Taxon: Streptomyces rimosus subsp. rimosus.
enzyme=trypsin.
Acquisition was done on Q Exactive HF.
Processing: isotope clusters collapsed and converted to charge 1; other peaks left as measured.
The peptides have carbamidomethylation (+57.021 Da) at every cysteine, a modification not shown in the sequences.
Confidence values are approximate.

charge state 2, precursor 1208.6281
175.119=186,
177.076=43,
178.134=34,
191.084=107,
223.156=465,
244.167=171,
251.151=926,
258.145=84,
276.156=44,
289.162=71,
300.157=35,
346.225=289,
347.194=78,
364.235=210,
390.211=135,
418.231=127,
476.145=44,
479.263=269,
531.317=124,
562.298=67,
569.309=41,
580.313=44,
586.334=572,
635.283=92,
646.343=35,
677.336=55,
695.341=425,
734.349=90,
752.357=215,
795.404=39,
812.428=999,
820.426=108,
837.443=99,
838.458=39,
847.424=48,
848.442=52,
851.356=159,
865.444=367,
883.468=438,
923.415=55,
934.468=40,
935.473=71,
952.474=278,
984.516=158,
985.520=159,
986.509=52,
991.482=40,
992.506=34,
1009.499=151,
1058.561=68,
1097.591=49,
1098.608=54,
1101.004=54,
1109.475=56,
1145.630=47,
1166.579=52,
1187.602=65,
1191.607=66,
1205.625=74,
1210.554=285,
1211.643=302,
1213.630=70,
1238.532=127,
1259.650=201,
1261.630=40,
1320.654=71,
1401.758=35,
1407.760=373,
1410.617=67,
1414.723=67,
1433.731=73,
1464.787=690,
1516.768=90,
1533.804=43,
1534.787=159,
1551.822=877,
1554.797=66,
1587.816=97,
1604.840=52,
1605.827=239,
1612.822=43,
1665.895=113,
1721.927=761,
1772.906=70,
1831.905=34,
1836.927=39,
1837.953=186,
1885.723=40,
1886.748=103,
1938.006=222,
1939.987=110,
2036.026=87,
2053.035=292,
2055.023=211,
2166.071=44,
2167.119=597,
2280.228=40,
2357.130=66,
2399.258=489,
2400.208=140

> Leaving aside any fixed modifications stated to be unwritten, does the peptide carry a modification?
Modifications to report: none.

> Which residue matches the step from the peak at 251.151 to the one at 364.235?
The residue matching the gap of 113.084 is leucine or isoleucine (L/I), residue mass 113.084.

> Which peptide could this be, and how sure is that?
HLIDTDGLSGPVNLTAPEPVTNR [0.99]

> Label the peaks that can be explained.
175.12 [y1]; 223.16 [a2]; 251.15 [b2]; 258.15 [internal-GLS]; 289.16 [y2]; 346.23 [b3-H2O]; 364.24 [b3]; 390.21 [y3]; 479.26 [b4]; 562.30 [b5-H2O]; 569.31 [y5-NH3]; 580.31 [b5]; 586.33 [y5]; 677.34 [b6-H2O]; 695.34 [b6]; 734.35 [b7-H2O]; 752.36 [b7]; 795.40 [y7-NH3]; 812.43 [y7]; 847.42 [b8-H2O]; 865.44 [b8]; 883.47 [y8]; 934.47 [b9-H2O]; 952.47 [b9]; 984.52 [y9]; 985.52 [y9 13C]; 991.48 [b10-H2O]; 1009.50 [b10]; 1097.59 [y10]; 1187.60 [b12-H2O]; 1205.63 [b12]; 1211.64 [y11]; 1407.76 [y13]; 1414.72 [b14-H2O]; 1464.79 [y14]; 1516.77 [b15-NH3]; 1533.80 [b15]; 1534.79 [y15-NH3]; 1551.82 [y15]; 1587.82 [b16-NH3]; 1604.84 [b16]; 1721.93 [y17]; 1938.01 [y19]; 2036.03 [y20-NH3]; 2053.04 [y20]

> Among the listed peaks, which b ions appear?
b2, b3, b4, b5, b6, b7, b8, b9, b10, b12, b15 and b16.

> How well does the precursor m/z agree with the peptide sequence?
The theoretical value, m/z 1208.6270, yields a relative error of +0.9 ppm.

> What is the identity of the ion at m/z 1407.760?
You are looking at y13 at m/z 1407.760, which corresponds to the last 13 residues (PVNLTAPEPVTNR), charge 1+.

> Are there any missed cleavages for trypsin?
No missed sites.